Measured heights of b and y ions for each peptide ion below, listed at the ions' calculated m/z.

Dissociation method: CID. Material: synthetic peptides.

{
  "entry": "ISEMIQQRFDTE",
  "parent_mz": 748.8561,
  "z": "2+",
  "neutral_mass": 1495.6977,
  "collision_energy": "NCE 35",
  "mz_array": [249.1081, 364.1351, 398.1852, 461.2065, 462.2145, 493.7580, 511.2035, 518.7565, 567.2922, 574.2905, 584.2768, 624.8057, 648.7981, 667.3046, 675.3295, 692.3141, 702.3491, 795.3632, 830.4077, 923.4218, 986.5088, 1036.5059, 1133.5771, 1248.6041, 1349.6519],
  "intensity_array": [0.110, 0.050, 0.010, 0.100, 0.030, 0.150, 0.090, 0.100, 0.060, 0.260, 0.070, 0.560, 0.120, 0.380, 1.000, 0.050, 0.190, 0.230, 0.220, 0.270, 0.300, 0.100, 0.300, 0.410, 0.040],
  "ion": ["y2", "y3", "y6++", "b4", "y7++", "b8++", "y4", "y8++", "b9++", "b5", "y9++", "b10++", "y10++", "y5", "b11++", "y11++", "b6", "y6", "b7", "y7", "b8", "y8", "b9", "b10", "b11"]
}

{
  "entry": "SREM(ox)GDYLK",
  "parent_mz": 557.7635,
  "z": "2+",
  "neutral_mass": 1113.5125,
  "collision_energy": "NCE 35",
  "mz_array": [244.1404, 260.1969, 298.1579, 346.6371, 371.6756, 373.1830, 423.2602, 428.1687, 436.1969, 484.7108, 514.2475, 520.2184, 538.2871, 595.3086, 692.2668, 742.3440, 855.3301, 871.3866, 968.4142],
  "intensity_array": [0.060, 0.110, 0.030, 0.050, 0.020, 0.050, 0.970, 0.070, 0.010, 0.110, 0.050, 0.050, 0.050, 0.050, 1.000, 0.090, 0.380, 0.080, 0.780],
  "ion": ["b2", "y2", "y5++", "b6++", "y6++", "b3", "y3", "b7++", "y7++", "b8++", "y8++", "b4", "y4", "y5", "b6", "y6", "b7", "y7", "b8"]
}

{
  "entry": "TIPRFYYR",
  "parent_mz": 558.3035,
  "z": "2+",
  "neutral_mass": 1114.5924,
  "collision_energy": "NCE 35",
  "mz_array": [175.1190, 215.1390, 324.6606, 338.1823, 402.7112, 451.2376, 468.2929, 471.2476, 501.2456, 507.7796, 615.3613, 648.3140, 778.4246, 804.4152, 901.4679, 941.4880],
  "intensity_array": [0.190, 0.060, 0.020, 0.040, 0.040, 1.000, 0.070, 0.050, 0.170, 0.060, 0.020, 0.210, 0.060, 0.010, 0.140, 0.380],
  "ion": ["y1", "b2", "y4++", "y2", "y5++", "y6++", "b4", "b7++", "y3", "y7++", "b5", "y4", "b6", "y5", "y6", "b7"]
}

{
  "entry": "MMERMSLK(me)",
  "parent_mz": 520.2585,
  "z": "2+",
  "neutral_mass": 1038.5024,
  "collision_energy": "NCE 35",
  "mz_array": [161.1284, 263.0883, 274.2125, 274.6196, 324.6967, 361.2445, 383.6559, 389.2180, 392.1308, 454.7383, 492.2850, 548.2319, 648.3862, 679.2725, 766.3044, 777.4287, 879.3885, 908.4692],
  "intensity_array": [0.250, 0.090, 0.080, 0.010, 0.480, 0.080, 0.040, 0.050, 0.070, 0.220, 0.330, 0.120, 0.160, 0.040, 0.180, 0.160, 1.000, 0.120],
  "ion": ["y1", "b2", "y2", "b4++", "y5++", "y3", "b6++", "y6++", "b3", "y7++", "y4", "b4", "y5", "b5", "b6", "y6", "b7", "y7"]
}

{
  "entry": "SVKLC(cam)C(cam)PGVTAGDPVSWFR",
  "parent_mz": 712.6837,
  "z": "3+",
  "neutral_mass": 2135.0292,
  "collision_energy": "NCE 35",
  "mz_array": [254.6370, 315.2027, 322.1874, 374.6777, 396.2136, 423.2040, 428.2867, 451.7148, 453.7271, 482.2378, 501.2490, 508.2667, 517.7563, 551.7728, 568.2802, 587.2914, 588.3174, 595.2987, 615.8021, 617.8144, 646.3251, 673.3156, 694.3671, 721.8420, 748.3480, 771.3762, 774.8668, 791.4199, 814.8922, 845.4008, 902.4222, 906.4468, 907.9318, 911.4242, 963.4683, 975.4717, 981.4661, 1001.4907, 1025.0059, 1034.5054, 1102.5383, 1135.5531, 1173.5754, 1230.5969, 1345.6239],
  "intensity_array": [0.030, 0.020, 0.080, 0.010, 0.260, 0.020, 0.040, 0.020, 0.070, 0.040, 0.250, 0.080, 0.080, 0.180, 0.270, 0.380, 0.120, 0.250, 0.230, 0.030, 0.060, 0.900, 0.420, 0.010, 0.180, 0.100, 0.100, 0.750, 0.050, 0.010, 0.080, 0.320, 0.180, 0.080, 1.000, 0.090, 0.060, 0.230, 0.020, 0.250, 0.080, 0.420, 0.010, 0.010, 0.130],
  "ion": ["y3++", "b3", "y2", "b6++", "y6++", "b7++", "b4", "b8++", "y7++", "y8++", "b9++", "y3", "y9++", "b10++", "y10++", "b11++", "b5", "y4", "b12++", "y11++", "y12++", "b13++", "y5", "b14++", "b6", "b15++", "y14++", "y6", "b16++", "b7", "b8", "y7", "b17++", "y16++", "y8", "y17++", "b18++", "b9", "y18++", "y9", "b10", "y10", "b11", "b12", "b13"]
}

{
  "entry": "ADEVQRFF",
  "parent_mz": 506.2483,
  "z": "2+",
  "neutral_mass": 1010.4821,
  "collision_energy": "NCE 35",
  "mz_array": [166.0863, 187.0713, 299.1608, 313.1547, 316.1139, 350.1747, 413.2163, 415.1823, 423.7089, 469.2558, 470.7298, 543.2409, 597.3143, 696.3828, 699.3420, 825.4254, 846.4105],
  "intensity_array": [0.566, 0.197, 0.013, 0.513, 0.303, 0.026, 0.158, 0.631, 0.829, 0.619, 0.342, 0.132, 1.000, 0.382, 0.395, 0.171, 0.724],
  "ion": ["y1", "b2", "y4++", "y2", "b3", "b6++", "y6++", "b4", "b7++", "y3", "y7++", "b5", "y4", "y5", "b6", "y6", "b7"]
}

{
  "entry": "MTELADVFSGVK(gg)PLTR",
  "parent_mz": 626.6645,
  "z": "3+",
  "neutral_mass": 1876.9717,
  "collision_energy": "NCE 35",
  "mz_array": [233.0954, 243.6554, 276.1666, 362.1380, 364.7243, 389.2507, 414.2585, 442.7693, 475.2221, 486.3035, 546.2592, 559.8195, 609.3537, 661.2861, 666.8671, 696.8450, 702.3857, 728.4413, 745.3714, 758.9277, 760.3546, 801.9135, 823.4490, 827.5098, 852.4373, 873.9729, 884.5312, 907.4230, 971.5632, 994.4550, 1051.4764, 1118.6317, 1150.5449],
  "intensity_array": [0.130, 0.080, 0.020, 0.100, 0.100, 0.020, 0.020, 0.090, 0.090, 0.670, 0.060, 0.200, 0.220, 0.050, 0.320, 0.060, 0.660, 0.190, 0.050, 0.630, 0.100, 0.010, 1.000, 0.120, 0.020, 0.280, 0.060, 0.030, 0.050, 0.020, 0.020, 0.050, 0.020],
  "ion": ["b2", "y4++", "y2", "b3", "y5++", "y3", "y6++", "y7++", "b4", "y4", "b5", "y9++", "y10++", "b6", "y11++", "b12++", "y12++", "y5", "b13++", "y13++", "b7", "b14++", "y14++", "y6", "b15++", "y15++", "y7", "b8", "y8", "b9", "b10", "y9", "b11"]
}

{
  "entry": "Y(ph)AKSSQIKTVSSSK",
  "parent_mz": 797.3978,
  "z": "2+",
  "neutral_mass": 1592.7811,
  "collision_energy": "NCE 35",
  "mz_array": [234.1448, 315.0740, 321.1768, 368.7136, 408.2089, 425.2556, 429.6915, 443.1690, 489.2849, 493.7390, 507.2773, 530.2010, 544.2628, 576.3170, 593.7970, 608.3250, 640.3644, 675.8830, 680.8290, 724.3451, 736.4199, 745.2916, 849.5040, 858.3757, 977.5626, 986.4707, 1064.5946, 1151.6266, 1186.5868, 1273.6188, 1279.7216, 1360.6509, 1447.6829],
  "intensity_array": [0.050, 0.040, 0.110, 0.020, 0.740, 0.030, 0.020, 0.220, 0.080, 0.210, 0.220, 0.040, 0.260, 0.130, 0.070, 1.000, 0.630, 0.020, 0.480, 0.400, 0.550, 0.250, 0.330, 0.410, 0.160, 0.690, 0.500, 0.860, 0.380, 0.080, 0.030, 0.070, 0.060],
  "ion": ["y2", "b2", "y3", "y7++", "y4", "y8++", "b7++", "b3", "y9++", "b8++", "y5", "b4", "b9++", "y11++", "b10++", "y6", "y12++", "y13++", "b12++", "b13++", "y7", "b6", "y8", "b7", "y9", "b8", "y10", "y11", "b10", "b11", "y12", "b12", "b13"]
}

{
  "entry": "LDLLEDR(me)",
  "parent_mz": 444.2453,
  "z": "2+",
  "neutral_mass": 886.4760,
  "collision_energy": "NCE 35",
  "mz_array": [189.1346, 229.1183, 304.1616, 330.1898, 342.2024, 433.2041, 455.2864, 546.2882, 584.3290, 659.3723, 699.3560, 774.3992],
  "intensity_array": [0.030, 0.450, 0.160, 0.200, 0.500, 0.960, 0.120, 0.670, 0.070, 1.000, 0.020, 0.120],
  "ion": ["y1", "b2", "y2", "y5++", "b3", "y3", "b4", "y4", "b5", "y5", "b6", "y6"]
}

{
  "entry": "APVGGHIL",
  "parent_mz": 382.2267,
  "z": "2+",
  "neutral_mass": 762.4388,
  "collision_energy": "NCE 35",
  "mz_array": [132.1019, 169.0972, 245.1860, 268.1656, 298.1818, 316.6794, 325.1870, 346.7081, 439.2664, 496.2878, 519.2674, 595.3562, 632.3515, 692.4090],
  "intensity_array": [0.020, 0.190, 0.040, 0.120, 0.180, 0.120, 0.060, 1.000, 0.030, 0.410, 0.130, 0.460, 0.050, 0.020],
  "ion": ["y1", "b2", "y2", "b3", "y6++", "b7++", "b4", "y7++", "y4", "y5", "b6", "y6", "b7", "y7"]
}

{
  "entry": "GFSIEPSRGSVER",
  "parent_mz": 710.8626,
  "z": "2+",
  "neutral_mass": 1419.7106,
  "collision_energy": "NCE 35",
  "mz_array": [205.0972, 292.1292, 304.1616, 352.1959, 403.2299, 405.2133, 444.2383, 490.2620, 508.7596, 509.7513, 534.2559, 547.2834, 565.3016, 608.8177, 631.3086, 682.3519, 703.3846, 790.4166, 874.4418, 887.4694, 931.4632, 1016.5120, 1018.4952, 1117.5636, 1246.6062],
  "intensity_array": [0.020, 0.110, 0.020, 0.020, 0.070, 0.020, 1.000, 0.050, 0.040, 0.010, 0.020, 0.270, 0.090, 0.080, 0.020, 0.100, 0.130, 0.020, 0.110, 0.100, 0.020, 0.030, 0.030, 0.080, 0.570],
  "ion": ["b2", "b3", "y2", "y6++", "y3", "b4", "y8++", "y4", "y9++", "b10++", "b5", "y5", "y10++", "y11++", "b6", "y12++", "y6", "y7", "b8", "y8", "b9", "y9", "b10", "b11", "b12"]
}

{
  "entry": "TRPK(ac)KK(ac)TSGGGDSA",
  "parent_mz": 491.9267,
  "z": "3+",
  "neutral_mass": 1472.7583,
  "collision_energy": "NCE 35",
  "mz_array": [177.0870, 258.1561, 412.2611, 462.7849, 463.1783, 475.2329, 506.3009, 525.3143, 534.8116, 563.3224, 591.8331, 608.8120, 649.3466, 651.2580, 653.4093, 692.8626],
  "intensity_array": [0.050, 0.040, 0.040, 0.370, 0.110, 0.020, 0.050, 0.010, 0.040, 0.040, 0.070, 0.030, 0.480, 0.020, 0.010, 1.000],
  "ion": ["y2", "b2", "b6++", "b7++", "y6", "y10++", "b8++", "b4", "b9++", "b10++", "b11++", "y12++", "b12++", "y8", "b5", "b13++"]
}